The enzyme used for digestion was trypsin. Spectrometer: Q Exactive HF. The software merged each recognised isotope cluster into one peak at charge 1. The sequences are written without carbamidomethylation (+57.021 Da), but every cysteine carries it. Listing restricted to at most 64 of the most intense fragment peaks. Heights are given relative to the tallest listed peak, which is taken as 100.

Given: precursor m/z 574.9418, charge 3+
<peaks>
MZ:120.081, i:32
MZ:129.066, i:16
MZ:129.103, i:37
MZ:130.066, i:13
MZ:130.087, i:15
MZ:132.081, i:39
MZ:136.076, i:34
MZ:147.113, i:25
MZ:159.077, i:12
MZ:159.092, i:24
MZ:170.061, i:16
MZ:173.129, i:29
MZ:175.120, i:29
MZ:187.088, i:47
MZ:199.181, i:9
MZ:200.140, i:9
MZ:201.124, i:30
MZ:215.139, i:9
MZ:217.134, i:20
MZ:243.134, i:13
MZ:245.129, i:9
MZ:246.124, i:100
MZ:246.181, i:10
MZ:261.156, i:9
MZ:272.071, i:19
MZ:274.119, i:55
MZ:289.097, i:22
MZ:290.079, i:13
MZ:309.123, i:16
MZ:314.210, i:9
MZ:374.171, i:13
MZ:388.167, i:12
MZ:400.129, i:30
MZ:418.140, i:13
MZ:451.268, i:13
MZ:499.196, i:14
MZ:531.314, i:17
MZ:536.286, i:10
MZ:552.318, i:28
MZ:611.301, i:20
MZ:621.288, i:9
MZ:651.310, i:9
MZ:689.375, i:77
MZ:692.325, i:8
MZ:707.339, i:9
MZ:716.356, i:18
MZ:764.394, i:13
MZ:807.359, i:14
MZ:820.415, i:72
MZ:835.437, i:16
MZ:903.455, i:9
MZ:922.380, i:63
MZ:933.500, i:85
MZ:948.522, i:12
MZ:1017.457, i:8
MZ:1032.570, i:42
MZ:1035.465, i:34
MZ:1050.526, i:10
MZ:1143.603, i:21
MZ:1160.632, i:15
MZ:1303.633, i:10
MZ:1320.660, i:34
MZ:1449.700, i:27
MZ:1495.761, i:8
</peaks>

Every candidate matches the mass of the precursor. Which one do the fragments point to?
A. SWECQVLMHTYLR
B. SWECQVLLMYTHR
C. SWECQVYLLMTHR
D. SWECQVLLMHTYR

It is A, SWECQVLMHTYLR.

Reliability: high
Ion assignments:
246.12: a2
933.50: y7
689.38: y5
820.42: y6
274.12: b2
1032.57: y8
1320.66: y10
136.08: immonium Y
400.13: int ECQ-H2O
175.12: y1
552.32: y4
1449.70: y11
159.09: immonium W
289.10: int CQ
1143.60: y9-NH3
272.07: int EC-H2O
716.36: y11-H2O²⁺
1160.63: y9
290.08: int EC
418.14: int ECQ
451.27: y3
388.17: int CQV
1303.63: y10-NH3